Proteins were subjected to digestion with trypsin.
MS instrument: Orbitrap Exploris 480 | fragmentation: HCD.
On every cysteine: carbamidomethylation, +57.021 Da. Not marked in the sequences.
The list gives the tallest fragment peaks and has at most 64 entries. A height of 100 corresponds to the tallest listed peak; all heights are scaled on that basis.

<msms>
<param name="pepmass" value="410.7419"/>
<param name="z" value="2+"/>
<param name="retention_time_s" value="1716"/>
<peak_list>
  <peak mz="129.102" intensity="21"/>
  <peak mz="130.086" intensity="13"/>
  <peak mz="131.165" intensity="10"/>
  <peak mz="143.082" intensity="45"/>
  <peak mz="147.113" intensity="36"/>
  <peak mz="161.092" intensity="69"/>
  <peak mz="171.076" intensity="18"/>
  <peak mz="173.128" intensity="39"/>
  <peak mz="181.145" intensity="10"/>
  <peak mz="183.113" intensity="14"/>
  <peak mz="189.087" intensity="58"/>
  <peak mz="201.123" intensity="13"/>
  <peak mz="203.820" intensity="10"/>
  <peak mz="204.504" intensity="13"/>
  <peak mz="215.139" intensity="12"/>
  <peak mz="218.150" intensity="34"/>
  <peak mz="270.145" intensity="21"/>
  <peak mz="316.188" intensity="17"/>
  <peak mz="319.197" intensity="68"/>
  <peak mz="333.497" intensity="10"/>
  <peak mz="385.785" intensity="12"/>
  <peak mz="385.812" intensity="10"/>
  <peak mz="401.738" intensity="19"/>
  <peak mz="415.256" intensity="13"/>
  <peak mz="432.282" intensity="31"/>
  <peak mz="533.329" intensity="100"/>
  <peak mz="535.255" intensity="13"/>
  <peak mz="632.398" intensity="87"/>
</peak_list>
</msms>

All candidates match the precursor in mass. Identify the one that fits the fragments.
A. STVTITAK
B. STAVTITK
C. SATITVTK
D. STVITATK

The peptide is STVTITAK (A).

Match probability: 99%
Fragment ions: 129.102 is y1-H2O, 130.086 is y1-NH3, 147.113 is y1, 161.092 is a2, 171.076 is b2-H2O, 189.087 is b2, 201.123 is y2-NH3, 215.139 is internal-TI, 218.150 is y2, 270.145 is b3-H2O, 316.188 is internal-TIT, 319.197 is y3, 401.738 is parent-H2O^2+, 415.256 is y4-NH3, 432.282 is y4, 533.329 is y5, 632.398 is y6